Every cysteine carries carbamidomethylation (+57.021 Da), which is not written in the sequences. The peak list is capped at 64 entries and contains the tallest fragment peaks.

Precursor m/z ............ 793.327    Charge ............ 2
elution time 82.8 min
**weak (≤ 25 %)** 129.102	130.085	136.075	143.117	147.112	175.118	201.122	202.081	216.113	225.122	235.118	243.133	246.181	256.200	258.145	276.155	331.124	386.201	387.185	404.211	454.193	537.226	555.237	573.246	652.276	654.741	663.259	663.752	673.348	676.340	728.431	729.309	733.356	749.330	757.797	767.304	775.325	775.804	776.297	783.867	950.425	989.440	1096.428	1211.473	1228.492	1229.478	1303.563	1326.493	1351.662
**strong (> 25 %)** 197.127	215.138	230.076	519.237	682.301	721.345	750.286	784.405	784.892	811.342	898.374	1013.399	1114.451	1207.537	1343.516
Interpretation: ELDNTDSEYDQEK
Est. probability: 99%
Other contenders: none found
Modified residues: none; Elemental formula: C64H96N16O31; Explained intensity: 60%; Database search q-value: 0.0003; Precursor neutral mass: 1584.639 Da
Fragment matches: y1+ 147.112, y2+ 276.155, y3+ 404.211, y4+ 519.237, y5+ 682.301, y6+ 811.342, y7+ 898.374, y8+ 1013.399, y9+ 1114.451, y10+ 1228.492, y11+ 1343.516, b2+ 243.133, b5+ 573.246, y1-H2O+ 129.102, y1-NH3+ 130.085, y2-H2O+ 258.145, y3-H2O+ 386.201, y3-NH3+ 387.185, y9-H2O+ 1096.428, y10-NH3+ 1211.473, y11-NH3+ 1326.493, y11-H2O++ 663.259, y11-NH3++ 663.752, b2-H2O+ 225.122, b4-H2O+ 454.193, b5-H2O+ 555.237, a2+ 215.138, internal-DN-CO 202.081, internal-DN 230.076, internal-DNT 331.124, imm. Y 136.075

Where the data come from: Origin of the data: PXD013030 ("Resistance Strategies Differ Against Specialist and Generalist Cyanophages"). Sample conditions: organism: Synechococcus; treatment: cyanophage infection. Proteolysis: trypsin. The instrument was Q Exactive, and the fragmentation method was HCD.